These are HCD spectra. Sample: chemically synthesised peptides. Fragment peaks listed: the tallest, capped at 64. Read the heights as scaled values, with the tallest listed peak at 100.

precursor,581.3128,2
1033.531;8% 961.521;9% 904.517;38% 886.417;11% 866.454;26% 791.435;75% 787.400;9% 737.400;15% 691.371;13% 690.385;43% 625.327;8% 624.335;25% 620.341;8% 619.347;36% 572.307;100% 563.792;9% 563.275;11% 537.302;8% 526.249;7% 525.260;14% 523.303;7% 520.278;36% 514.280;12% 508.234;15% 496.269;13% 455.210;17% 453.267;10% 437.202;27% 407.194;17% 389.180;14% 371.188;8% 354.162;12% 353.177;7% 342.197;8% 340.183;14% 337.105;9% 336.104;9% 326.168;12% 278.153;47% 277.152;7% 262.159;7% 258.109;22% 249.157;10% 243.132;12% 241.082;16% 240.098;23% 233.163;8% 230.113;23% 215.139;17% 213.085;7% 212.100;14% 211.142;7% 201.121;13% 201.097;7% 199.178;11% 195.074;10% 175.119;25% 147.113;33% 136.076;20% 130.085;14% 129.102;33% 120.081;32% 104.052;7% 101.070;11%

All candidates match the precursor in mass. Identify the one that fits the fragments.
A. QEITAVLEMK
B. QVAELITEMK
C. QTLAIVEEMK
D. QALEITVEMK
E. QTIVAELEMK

QEITAVLEMK, choice A. Matched ions (b and y): 10 for A, 4 for B, 4 for C, 3 for D and 5 for E.

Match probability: 99%
Matched peaks:
147.113	y_1
278.153	y_2
407.194	y_3
520.278	y_4
619.347	y_5
690.385	y_6
791.435	y_7
904.517	y_8
258.109	b_2
371.188	b_3
129.102	y_1-H2O
130.085	y_1-NH3
240.098	b_2-H2O
241.082	b_2-NH3
353.177	b_3-H2O
354.162	b_3-NH3
455.210	b_4-NH3
526.249	b_5-NH3
624.335	b_6-H2O
866.454	b_8-H2O
101.070	a_1
230.113	a_2
572.307	parent-H2O++
215.139	internal IT
243.132	internal EI
104.052	Imm-M